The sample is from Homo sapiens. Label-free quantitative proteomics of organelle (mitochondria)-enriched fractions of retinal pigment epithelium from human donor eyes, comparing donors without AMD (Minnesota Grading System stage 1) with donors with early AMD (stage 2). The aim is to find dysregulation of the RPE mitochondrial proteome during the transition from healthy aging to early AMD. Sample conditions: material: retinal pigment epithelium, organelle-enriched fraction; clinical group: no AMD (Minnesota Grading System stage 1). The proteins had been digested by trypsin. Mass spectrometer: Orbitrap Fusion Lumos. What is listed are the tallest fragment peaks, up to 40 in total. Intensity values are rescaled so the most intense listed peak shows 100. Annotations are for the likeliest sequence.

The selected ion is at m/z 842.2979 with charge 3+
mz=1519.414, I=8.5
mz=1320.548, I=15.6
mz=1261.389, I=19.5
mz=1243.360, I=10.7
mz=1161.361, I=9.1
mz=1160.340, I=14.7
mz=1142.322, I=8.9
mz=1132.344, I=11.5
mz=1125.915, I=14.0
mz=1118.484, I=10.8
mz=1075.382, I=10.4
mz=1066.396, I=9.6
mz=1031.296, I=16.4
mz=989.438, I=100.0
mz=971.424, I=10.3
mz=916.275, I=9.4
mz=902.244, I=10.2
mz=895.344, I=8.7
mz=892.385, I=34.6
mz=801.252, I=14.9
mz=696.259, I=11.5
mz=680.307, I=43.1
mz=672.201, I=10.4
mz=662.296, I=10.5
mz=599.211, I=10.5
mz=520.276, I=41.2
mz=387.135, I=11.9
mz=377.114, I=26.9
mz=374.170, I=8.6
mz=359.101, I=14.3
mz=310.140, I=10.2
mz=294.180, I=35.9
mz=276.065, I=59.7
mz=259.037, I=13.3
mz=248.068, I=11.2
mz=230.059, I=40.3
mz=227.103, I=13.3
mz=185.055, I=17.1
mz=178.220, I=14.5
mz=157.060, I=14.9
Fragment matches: y2 +FK at 294.180; y4 +PE at 520.276; y5 +C[Carbamidomethyl] at 680.307; y7 +PD at 892.385; y8 +P at 989.438; y9 +E at 1118.484; y11 +SD at 1320.548; y15++ at 895.344; b2 +C[Carbamidomethyl]D at 276.065; b3 +T at 377.114; y5-H2O at 662.296; y8-H2O at 971.424; b3-H2O at 359.101; a2 at 248.068; int EP at 227.103; int PPD at 310.140; int PEF at 374.170; int C[Carbamidomethyl]PE at 387.135; int PDC[Carbamidomethyl]PE at 599.211
Hits:
1. C[Carbamidomethyl]DTEDDC[Carbamidomethyl]GDHSDEPPDC[Carbamidomethyl]PEFK (very high)
Precursor mass error: -0.7 ppm | Explained intensity: 62% | Cleavages seen: 10 of 20 | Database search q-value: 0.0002 | Protein match: Prolow-density lipoprotein receptor-related protein 1 (LRP1, Q07954) | Residues: 3353-3373 | Organism: Homo sapiens | Order taken from the database: C1-D2, E4-D6, C7-H10, S11-D12, P15-D16, P18-E19, F20-K21